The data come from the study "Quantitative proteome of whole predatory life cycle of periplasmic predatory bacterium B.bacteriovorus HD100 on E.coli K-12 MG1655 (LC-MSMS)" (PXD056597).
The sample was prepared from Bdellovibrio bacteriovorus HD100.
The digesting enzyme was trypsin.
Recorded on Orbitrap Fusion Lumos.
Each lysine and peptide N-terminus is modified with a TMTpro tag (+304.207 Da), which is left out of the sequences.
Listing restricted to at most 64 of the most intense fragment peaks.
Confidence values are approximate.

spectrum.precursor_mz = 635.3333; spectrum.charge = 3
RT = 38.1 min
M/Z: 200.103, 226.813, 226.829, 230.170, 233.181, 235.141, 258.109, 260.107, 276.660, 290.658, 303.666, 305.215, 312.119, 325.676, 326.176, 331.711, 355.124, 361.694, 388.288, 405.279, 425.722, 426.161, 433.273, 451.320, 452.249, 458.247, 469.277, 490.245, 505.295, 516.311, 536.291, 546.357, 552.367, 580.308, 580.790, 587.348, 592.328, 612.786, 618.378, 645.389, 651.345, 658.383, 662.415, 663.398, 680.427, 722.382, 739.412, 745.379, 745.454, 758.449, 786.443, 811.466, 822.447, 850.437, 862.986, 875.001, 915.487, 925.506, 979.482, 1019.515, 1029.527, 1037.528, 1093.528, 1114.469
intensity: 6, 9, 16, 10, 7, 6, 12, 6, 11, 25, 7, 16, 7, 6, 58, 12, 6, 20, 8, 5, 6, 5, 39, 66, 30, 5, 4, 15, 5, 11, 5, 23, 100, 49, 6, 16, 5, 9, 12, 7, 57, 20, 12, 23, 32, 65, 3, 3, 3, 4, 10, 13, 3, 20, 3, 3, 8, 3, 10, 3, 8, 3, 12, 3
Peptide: M[+15.9949]QAAQENMQTK (0.99)
Molecular formula: C66[13C]14H136N18[15N]4O26S2
Monoisotopic mass: 1902.9789 Da
Mass error: -0.4 ppm
Explained intensity: 62%
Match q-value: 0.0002
Source protein: Uncharacterized protein (Bd0161, Q6MRC7)
Location: 384-394
Taxon: Bdellovibrio bacteriovorus
Order not shown by the fragments: none
Fragment matches: 200.103: int QA; 258.109: int QE; 260.107: int MQ; 305.215: cleaved tag; 331.711: y3-H2O 2+; 451.320: y1; 452.249: b1; 516.311: b2-CH4SO; 552.367: y2; 580.308: b2; 587.348: b3-CH4SO; 651.345: b3; 658.383: b4-CH4SO; 662.415: y3-H2O; 663.398: y3-NH3; 680.427: y3; 722.382: b4; 786.443: b5-CH4SO; 811.466: y4; 822.447: a5; 850.437: b5; 915.487: b6-CH4SO; 925.506: y5; 979.482: b6; 1029.527: b7-CH4SO; 1037.528: y6-NH3; 1093.528: b7